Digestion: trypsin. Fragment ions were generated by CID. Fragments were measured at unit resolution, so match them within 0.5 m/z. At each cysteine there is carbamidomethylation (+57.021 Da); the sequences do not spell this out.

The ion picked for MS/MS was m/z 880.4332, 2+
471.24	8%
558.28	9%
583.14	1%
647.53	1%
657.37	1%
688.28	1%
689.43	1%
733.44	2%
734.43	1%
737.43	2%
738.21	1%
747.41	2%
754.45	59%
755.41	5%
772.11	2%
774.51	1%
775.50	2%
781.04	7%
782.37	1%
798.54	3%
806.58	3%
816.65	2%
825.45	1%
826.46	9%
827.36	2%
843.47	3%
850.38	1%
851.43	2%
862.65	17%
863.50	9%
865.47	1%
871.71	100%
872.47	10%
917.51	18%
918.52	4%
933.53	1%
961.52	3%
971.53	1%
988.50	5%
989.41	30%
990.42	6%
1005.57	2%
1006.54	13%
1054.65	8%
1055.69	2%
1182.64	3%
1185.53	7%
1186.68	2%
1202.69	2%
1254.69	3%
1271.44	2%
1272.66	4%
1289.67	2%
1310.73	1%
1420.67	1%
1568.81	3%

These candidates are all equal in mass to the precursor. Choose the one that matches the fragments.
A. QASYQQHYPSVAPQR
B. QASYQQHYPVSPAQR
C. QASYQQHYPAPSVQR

Option B, QASYQQHYPVSPAQR. Match counts for b and y ions: 13 for A, 15 for B and 12 for C.

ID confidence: very high
Fragment assignments: 471.24: y(4)+, 558.28: y(5)+, 754.45: y(7)+, 755.41: y(7)+ isotope, 781.04: y(13)++, 816.65: y(14)++, 826.46: b(7)-NH3+, 827.36: b(7)-NH3+ isotope, 843.47: b(7)+, 871.71: precursor-H2O++, 917.51: y(8)+, 918.52: y(8)+ isotope, 988.50: b(8)-H2O+, 989.41: b(8)-NH3+, 990.42: b(8)-NH3+ isotope, 1006.54: b(8)+, 1054.65: y(9)+, 1055.69: y(9)+ isotope, 1182.64: y(10)+, 1185.53: b(10)-NH3+, 1186.68: b(10)-NH3+ isotope, 1272.66: b(11)-NH3+, 1289.67: b(11)+, 1568.81: b(14)-NH3+